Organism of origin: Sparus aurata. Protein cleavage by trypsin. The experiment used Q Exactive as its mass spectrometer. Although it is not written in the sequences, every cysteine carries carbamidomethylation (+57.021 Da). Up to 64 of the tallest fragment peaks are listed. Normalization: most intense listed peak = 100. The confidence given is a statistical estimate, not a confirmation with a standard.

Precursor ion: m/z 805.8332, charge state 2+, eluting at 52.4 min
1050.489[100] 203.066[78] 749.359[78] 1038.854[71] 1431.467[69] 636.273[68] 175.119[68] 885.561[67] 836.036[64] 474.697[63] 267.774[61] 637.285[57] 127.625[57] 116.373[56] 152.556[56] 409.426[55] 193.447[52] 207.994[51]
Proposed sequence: SDEDNSVDLMNSER
ID confidence: 0.90
Modified residues: none; Molecular formula: C61H99N19O30S; Theoretical neutral mass: 1609.6526 Da; Mass error: -0.5 ppm; Explained intensity: 33%; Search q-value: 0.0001; Protein match: Solute carrier family 29 member 1 (Augustine blood group) (SLC29A1, A0A671TGH3); Measured neutral mass: 1609.652 Da
Matched peaks: 175.119: y1, 203.066: b2, 636.273: y5, 749.359: y6, 1050.489: y9